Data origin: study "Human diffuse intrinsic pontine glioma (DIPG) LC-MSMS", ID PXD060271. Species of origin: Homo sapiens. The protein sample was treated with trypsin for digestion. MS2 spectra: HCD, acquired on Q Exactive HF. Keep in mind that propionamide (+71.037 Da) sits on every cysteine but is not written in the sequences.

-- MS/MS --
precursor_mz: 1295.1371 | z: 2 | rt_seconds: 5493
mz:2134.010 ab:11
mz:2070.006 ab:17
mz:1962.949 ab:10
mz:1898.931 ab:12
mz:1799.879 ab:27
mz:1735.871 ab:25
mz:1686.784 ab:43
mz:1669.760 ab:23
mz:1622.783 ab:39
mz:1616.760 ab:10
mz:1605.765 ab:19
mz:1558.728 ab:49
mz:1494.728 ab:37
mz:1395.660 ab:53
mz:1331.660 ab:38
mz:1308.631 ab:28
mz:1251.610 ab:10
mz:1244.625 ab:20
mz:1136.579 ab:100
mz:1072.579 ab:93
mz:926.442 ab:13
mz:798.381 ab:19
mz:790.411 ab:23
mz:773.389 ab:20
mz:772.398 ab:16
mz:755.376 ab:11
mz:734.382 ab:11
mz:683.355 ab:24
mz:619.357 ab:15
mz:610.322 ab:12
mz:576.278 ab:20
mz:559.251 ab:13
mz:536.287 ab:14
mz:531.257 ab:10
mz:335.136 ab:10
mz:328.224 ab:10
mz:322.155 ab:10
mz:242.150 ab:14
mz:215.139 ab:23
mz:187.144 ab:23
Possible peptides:
#1 TILQGNYIQYSGDPLQDFTLM(+15.99)R	99%
Mods: oxidation on M21 | Molecular formula: C115H177N29O37S | Share of listed intensity explained: 92% | Bonds covered: 17 of 21 | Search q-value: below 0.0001 | Species: Homo sapiens | Observed mass: 2588.260 Da | Order not shown by the fragments: G5-N6, P14-L15, T19-L20, M21-R22
Assignments:
187.144 → a2+
215.139 → b2+
242.150 → internal LQ
322.155 → y2+
328.224 → b3+
335.136 → internal GNY
536.287 → y4+
610.322 → b6-NH3+
619.357 → y5-CH4SO+
683.355 → y5+
734.382 → y6-CH4SO+
772.398 → b7-H2O+
773.389 → b7-NH3+
790.411 → b7+
798.381 → y6+
926.442 → y7+
1072.579 → y9-CH4SO+
1136.579 → y9+
1244.625 → y21++
1251.610 → y10+
1308.631 → y11+
1331.660 → y12-CH4SO+
1395.660 → y12+
1494.728 → y13-CH4SO+
1558.728 → y13+
1622.783 → y14-CH4SO+
1669.760 → y14-NH3+
1686.784 → y14+
1735.871 → y15-CH4SO+
1799.879 → y15+
1898.931 → y16-CH4SO+
1962.949 → y16+
2070.006 → y18-CH4SO+
2134.010 → y18+